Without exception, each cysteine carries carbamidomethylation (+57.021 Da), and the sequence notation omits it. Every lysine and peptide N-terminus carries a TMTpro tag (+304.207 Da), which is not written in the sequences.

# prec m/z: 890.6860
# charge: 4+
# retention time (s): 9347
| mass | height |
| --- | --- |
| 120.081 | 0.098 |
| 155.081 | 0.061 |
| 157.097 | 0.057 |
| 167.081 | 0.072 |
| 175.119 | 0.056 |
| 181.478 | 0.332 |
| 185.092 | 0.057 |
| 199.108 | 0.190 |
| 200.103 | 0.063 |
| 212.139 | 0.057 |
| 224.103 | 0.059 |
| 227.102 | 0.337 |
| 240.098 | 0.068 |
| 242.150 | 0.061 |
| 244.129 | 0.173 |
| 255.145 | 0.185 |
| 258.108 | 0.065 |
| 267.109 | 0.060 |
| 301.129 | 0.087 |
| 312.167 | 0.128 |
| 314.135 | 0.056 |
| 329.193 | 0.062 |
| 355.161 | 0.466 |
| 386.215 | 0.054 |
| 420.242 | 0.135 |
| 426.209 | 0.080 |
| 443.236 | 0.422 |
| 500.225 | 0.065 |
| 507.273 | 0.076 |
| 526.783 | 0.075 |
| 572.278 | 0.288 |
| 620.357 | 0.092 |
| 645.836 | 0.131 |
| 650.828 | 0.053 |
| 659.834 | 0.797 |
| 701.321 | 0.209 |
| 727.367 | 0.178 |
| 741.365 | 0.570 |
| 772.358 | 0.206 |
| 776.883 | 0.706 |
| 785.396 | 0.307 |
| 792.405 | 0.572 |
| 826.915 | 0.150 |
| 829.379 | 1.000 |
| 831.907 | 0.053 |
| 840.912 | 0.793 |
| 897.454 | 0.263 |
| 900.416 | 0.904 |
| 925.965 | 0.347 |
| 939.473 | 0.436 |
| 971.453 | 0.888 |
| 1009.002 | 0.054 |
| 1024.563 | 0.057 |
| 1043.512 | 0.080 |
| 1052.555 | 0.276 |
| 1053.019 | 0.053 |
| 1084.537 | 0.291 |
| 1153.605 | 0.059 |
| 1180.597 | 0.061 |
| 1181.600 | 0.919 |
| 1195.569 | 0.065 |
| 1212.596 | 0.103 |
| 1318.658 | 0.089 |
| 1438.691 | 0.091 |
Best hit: DSLGDFIEHYAQLGPSSPEQLAAGAEEGGGPR, very strong, 99%
PTMs: only the fixed ones; Chemical formula: C148[13C]7H236N40[15N]2O54; Calculated mass: 3558.7188 Da; Error: -1.1 ppm; Explained intensity: 89%; Cleavages seen: 26 of 31; Precursor neutral mass: 3558.715 Da; Order not shown by the fragments: G4-D5, P15-S17, P18-E19, G30-P31
Fragment matches: y(1) (175.119); y(3) (329.193); y(4) (386.215); y(5) (443.236); y(6) (572.278); y(7) (701.321); y(8) (772.358); y(9) (829.379); y(10) (900.416); y(11) (971.453); y(12) (1084.537); y(13) (1212.596); y(15) (1438.691); b(1) (420.242); b(2) (507.273); b(3) (620.357); b(5) (792.405); b(6) (939.473); b(7) (1052.555); b(8) (1181.600); b(9) (1318.658); b(9)++ (659.834); b(10)++ (741.365); b(11)++ (776.883); b(12)++ (840.912); b(13)++ (897.454); b(14)++ (925.965); y(2)-NH3 (255.145); y(3)-NH3 (312.167); y(5)-NH3 (426.209); y(13)-NH3 (1195.569); b(9)-H2O++ (650.828); b(12)-H2O++ (831.907); b(16)-H2O++ (1009.002); b(17)-NH3++ (1053.019); a(7) (1024.563); a(8) (1153.605); internal-GP (155.081); internal-PS-CO (157.097); internal-PS-H2O (167.081); internal-PS (185.092); internal-PE-CO (199.108); internal-AQ (200.103); internal-PE (227.102); internal-EQ-H2O (240.098); internal-QL (242.150); internal-EQ (258.108); internal-EH (267.109); internal-HY (301.129); internal-SPE (314.135); internal-PEQ (355.161); internal-HYAQ (500.225); F immonium (120.081)

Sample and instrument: Species listed for the study: Homo sapiens and Mus musculus. Peptides were produced with trypsin as the protease. Fragment spectra were generated by HCD and measured on Orbitrap Eclipse.